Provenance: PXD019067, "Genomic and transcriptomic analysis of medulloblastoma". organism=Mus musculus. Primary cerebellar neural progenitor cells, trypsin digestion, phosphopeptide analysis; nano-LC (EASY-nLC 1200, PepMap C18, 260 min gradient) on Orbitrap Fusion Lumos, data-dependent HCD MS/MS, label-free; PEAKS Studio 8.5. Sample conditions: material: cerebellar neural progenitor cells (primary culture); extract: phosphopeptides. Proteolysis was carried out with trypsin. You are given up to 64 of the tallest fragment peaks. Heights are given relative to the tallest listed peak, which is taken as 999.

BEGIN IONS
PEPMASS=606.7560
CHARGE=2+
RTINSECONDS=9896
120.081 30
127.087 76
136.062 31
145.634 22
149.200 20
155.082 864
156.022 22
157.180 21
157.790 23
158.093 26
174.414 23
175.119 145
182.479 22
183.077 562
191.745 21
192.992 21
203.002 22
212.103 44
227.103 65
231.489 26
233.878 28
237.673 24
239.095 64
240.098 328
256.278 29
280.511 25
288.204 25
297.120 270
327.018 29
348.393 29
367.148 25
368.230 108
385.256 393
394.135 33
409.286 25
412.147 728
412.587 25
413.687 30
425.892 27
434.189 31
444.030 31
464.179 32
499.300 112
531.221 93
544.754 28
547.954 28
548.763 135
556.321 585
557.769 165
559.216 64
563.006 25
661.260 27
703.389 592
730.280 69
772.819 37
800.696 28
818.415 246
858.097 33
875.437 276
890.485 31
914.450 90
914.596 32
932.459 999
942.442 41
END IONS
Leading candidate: (+42.01)-S(+79.97)AGGDFGNPLR, 0.99
Mods: acetylation on the N-terminus and phosphorylation on S1
Molecular formula: C48H74N15O20P
Precursor error: +0.2 ppm
Interpreted peaks:
120.081 imm. F
158.093 y1-NH3
175.119 y1
183.077 b2-H3PO4
212.103 NP internal
240.098 b3-H3PO4
288.204 y2
297.120 b4-H3PO4
368.230 y3-NH3
385.256 y3
412.147 b5-H3PO4
499.300 y4
556.321 y5
557.769 prec-H3PO4++
559.216 b6-H3PO4
703.389 y6
730.280 b8-H3PO4
818.415 y7
875.437 y8
914.450 y9-H2O
932.459 y9